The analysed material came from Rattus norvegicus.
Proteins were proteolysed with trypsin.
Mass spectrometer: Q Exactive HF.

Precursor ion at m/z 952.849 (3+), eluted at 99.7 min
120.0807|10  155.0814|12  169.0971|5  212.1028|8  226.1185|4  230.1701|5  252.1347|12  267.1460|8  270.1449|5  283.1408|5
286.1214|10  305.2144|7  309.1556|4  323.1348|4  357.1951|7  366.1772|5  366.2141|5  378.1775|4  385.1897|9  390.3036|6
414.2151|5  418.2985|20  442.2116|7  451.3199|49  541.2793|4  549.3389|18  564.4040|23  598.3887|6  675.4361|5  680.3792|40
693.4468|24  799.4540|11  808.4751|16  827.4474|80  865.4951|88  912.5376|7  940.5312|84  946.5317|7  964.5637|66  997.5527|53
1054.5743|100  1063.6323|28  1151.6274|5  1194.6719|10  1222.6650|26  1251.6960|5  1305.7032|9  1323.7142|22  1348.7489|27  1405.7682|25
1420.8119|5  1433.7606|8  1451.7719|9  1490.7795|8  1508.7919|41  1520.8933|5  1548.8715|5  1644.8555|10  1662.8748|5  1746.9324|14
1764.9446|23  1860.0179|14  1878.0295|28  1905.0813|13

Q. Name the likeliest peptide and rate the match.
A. (+304.21)-IMMFIGGPATQGPGMVVGDELK(+304.21), firm

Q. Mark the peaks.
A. 120.08 imm. F, 155.08 int GP, 169.10 int PA, 212.10 int GGP, 226.12 int GPA, 252.13 int PAT-H2O, 270.14 int PAT, 283.14 int QGP, 286.12 int PGM, 305.21 tag ion, 385.19 int PGMV, 390.30 a1, 418.30 b1, 451.32 y1, 541.28 int PGMVVG, 549.34 b2, 564.40 y2, 675.44 y3-H2O, 680.38 b3, 693.45 y3, 799.45 a4, 808.48 y4, 827.45 b4, 865.50 y5, 912.54 a5, 940.53 b5, 964.56 y6, 997.55 b6, 1054.57 b7, 1063.63 y7, 1151.63 b8, 1194.67 y8, 1222.67 b9, 1251.70 y9, 1305.70 b10-H2O, 1323.71 b10, 1348.75 y10, 1405.77 y11, 1433.76 b11-H2O, 1451.77 b11, 1490.78 b12-H2O, 1508.79 b12, 1644.86 b14-H2O, 1662.87 b14

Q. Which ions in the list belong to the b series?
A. b1, b2, b3, b4, b5, b6, b7, b8, b9, b10, b11, b12 and b14.

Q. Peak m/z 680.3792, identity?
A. At m/z 680.3792: b3, corresponding to the first 3 residues (IMM), charge 1+.